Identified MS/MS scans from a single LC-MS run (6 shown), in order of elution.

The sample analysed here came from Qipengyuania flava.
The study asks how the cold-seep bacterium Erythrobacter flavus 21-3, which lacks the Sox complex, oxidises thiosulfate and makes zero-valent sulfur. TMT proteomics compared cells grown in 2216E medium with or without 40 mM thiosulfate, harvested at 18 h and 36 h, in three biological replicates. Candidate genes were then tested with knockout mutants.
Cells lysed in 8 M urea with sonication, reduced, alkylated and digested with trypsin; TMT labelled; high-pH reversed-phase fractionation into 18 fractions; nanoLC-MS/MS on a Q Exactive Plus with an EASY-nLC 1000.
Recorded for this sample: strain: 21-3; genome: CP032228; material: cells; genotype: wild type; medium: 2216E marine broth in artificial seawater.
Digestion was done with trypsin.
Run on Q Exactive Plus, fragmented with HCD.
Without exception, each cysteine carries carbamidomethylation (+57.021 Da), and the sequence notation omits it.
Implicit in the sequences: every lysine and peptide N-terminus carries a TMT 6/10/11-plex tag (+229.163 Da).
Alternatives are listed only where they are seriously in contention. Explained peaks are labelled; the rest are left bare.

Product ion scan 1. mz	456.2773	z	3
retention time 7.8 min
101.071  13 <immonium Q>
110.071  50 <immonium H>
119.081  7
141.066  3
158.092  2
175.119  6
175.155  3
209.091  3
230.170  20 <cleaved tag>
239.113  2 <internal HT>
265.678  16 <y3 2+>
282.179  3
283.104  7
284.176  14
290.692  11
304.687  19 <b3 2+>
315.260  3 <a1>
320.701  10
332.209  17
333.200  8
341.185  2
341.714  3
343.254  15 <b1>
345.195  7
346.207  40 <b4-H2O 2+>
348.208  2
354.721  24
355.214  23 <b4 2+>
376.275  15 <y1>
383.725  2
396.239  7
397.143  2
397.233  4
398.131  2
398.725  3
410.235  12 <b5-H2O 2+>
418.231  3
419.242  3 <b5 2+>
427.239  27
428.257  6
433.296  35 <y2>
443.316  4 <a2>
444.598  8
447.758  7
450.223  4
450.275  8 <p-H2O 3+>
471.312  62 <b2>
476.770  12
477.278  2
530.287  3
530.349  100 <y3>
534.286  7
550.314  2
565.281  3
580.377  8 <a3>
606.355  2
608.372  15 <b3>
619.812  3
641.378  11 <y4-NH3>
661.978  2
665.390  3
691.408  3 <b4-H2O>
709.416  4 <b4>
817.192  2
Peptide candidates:
1. IQHTQPGK	very strong, 99%
Chemical formula: C55[13C]8H105N15[15N]2O16; Monoisotopic mass: 1365.8134 Da; Error: -2.5 ppm; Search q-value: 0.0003; Protein match: Elongation factor P (efp, A0A222EWC6); Location: 26-33

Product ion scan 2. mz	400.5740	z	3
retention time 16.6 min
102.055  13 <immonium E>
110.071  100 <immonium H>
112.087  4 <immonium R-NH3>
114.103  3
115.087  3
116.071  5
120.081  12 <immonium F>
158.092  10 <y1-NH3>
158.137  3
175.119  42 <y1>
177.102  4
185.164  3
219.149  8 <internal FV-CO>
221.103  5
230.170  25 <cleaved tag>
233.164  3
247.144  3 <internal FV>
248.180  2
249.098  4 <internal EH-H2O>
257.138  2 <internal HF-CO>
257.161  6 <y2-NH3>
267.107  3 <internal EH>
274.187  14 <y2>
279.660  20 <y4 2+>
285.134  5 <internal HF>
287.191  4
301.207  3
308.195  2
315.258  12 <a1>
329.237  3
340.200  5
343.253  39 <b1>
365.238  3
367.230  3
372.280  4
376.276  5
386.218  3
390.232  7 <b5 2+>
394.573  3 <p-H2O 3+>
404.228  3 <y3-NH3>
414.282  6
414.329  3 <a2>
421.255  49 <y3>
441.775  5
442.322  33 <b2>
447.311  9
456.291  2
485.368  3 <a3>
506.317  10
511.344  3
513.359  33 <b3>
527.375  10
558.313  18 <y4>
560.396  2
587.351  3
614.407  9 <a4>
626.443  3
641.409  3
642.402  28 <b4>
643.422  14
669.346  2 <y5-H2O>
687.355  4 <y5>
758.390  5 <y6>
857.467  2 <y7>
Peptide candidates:
1. LVAEHFVR	very strong, 99%
Chemical formula: C53[13C]4H91N14[15N]O13; Monoisotopic mass: 1198.7025 Da; Error: -2.0 ppm; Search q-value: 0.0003

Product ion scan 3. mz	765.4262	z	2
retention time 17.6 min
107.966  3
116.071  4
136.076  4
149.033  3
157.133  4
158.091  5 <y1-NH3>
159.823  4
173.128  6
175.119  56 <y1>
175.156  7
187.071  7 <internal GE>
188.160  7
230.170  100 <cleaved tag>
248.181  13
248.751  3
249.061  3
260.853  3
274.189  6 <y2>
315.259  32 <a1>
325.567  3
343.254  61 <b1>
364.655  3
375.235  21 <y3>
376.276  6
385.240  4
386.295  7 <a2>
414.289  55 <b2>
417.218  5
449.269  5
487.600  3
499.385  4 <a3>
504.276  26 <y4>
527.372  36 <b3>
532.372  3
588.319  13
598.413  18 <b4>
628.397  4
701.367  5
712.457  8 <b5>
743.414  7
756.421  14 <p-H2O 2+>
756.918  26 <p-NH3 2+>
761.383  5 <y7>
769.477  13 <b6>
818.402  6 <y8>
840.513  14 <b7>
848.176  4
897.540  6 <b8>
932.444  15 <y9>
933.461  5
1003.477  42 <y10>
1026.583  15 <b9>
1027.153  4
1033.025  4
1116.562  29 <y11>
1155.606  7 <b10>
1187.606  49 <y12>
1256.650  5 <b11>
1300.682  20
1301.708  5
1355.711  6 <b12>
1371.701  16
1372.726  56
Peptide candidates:
1. LALANGAGEETVR	very strong, 99%
Chemical formula: C62[13C]4H113N18[15N]O22; Monoisotopic mass: 1528.8412 Da; Error: -2.2 ppm; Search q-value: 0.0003

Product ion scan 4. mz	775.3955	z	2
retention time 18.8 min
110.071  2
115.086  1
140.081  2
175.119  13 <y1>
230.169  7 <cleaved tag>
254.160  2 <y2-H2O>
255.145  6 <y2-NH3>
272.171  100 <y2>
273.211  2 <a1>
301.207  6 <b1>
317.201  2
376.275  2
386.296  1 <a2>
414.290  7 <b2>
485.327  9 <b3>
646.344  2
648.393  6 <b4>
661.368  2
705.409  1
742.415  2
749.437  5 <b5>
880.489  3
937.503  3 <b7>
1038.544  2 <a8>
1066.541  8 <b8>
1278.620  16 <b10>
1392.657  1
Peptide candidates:
1. ALAYTMGEPDPR	very strong, 99%
Chemical formula: C65[13C]4H109N16[15N]O21S; Monoisotopic mass: 1548.7809 Da; Error: -2.9 ppm; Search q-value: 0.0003; Protein match: Aminopeptidase N (D0Y83_05505, A0A5P6NC80); Location: 110-121

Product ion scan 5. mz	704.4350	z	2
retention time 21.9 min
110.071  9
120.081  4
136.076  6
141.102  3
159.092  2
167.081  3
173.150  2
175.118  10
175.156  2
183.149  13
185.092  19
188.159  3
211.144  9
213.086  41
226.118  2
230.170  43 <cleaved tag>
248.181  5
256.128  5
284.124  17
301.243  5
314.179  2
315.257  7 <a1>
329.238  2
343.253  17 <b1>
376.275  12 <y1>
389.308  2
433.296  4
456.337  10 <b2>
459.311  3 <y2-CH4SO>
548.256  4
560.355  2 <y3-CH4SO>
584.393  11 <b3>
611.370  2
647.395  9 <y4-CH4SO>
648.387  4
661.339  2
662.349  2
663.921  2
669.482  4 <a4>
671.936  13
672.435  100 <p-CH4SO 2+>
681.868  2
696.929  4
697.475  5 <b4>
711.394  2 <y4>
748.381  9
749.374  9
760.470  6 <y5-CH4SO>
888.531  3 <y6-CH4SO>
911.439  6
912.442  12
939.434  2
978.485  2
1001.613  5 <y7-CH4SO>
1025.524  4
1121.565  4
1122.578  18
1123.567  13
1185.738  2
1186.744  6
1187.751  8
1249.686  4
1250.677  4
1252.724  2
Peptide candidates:
1. LLQISTM[+15.9949]K	strong, 90%
Chemical formula: C57[13C]8H116N12[15N]2O17S; Monoisotopic mass: 1406.8573 Da; Error: -1.3 ppm; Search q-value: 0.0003

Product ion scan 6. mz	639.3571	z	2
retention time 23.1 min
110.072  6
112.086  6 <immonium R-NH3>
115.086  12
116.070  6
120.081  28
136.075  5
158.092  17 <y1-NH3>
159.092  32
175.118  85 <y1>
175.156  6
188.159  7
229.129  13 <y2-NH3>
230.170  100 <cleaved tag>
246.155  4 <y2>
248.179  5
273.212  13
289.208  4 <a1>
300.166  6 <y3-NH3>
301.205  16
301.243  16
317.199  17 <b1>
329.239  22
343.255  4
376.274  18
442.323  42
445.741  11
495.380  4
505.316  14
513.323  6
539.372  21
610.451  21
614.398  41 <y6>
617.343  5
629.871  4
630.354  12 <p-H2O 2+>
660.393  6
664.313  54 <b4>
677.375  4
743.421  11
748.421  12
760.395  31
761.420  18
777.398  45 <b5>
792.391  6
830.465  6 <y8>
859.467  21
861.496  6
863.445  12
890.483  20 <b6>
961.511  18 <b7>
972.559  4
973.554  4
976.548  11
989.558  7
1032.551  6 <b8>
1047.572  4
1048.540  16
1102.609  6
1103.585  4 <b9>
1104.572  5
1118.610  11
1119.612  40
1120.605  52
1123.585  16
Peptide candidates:
1. SMTDLIAAAR	very strong, 99%
Chemical formula: C51[13C]4H97N14[15N]O17S; Monoisotopic mass: 1276.7012 Da; Error: -1.2 ppm; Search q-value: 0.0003; Protein match: Lysine--tRNA ligase (lysS, A0A3T1CHJ9); Location: 6-15